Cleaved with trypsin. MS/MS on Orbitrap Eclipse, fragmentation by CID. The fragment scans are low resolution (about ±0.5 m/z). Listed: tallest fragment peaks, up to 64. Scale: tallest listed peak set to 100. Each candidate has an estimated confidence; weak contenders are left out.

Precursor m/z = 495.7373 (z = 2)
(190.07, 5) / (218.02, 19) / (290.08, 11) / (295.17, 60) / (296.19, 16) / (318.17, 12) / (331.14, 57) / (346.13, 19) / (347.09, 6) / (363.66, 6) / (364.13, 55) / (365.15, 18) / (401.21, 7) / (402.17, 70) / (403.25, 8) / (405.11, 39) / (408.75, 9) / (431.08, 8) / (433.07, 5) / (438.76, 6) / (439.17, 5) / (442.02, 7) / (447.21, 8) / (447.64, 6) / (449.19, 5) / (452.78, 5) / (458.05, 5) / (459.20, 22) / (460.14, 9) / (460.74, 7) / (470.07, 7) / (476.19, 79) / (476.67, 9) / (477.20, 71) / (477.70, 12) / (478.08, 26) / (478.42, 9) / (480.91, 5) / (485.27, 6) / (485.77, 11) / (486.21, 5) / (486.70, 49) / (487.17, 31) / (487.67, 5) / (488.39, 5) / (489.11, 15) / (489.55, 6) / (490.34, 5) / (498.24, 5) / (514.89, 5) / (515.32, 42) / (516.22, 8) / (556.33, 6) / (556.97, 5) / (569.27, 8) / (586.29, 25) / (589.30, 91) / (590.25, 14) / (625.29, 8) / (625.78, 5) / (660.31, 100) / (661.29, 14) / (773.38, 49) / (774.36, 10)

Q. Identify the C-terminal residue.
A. Arginine, symbol R.

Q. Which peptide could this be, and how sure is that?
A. NCLALADDR
Confidence in the match: near certain, 99%

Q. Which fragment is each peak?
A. 190.07 [a2], 218.02 [b2], 290.08 [y2], 295.17 [y5^2], 331.14 [b3], 402.17 [b4], 403.25 [b4+i], 405.11 [y3], 438.76 [y8^2], 459.20 [y4-NH3], 460.14 [y4-NH3+i], 476.19 [y4], 486.70 [precursor-H2O^2], 498.24 [b5-NH3], 515.32 [b5], 516.22 [b5+i], 569.27 [b6-NH3], 586.29 [b6], 589.30 [y5], 590.25 [y5+i], 660.31 [y6], 661.29 [y6+i], 773.38 [y7], 774.36 [y7+i]

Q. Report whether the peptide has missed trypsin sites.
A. The peptide contains none.

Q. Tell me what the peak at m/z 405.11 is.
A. m/z 405.11 is identified as y3, representing the last 3 residues (DDR), charge 1+.

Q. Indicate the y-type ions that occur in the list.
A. y2, y3, y4, y5, y6, y7 and y8.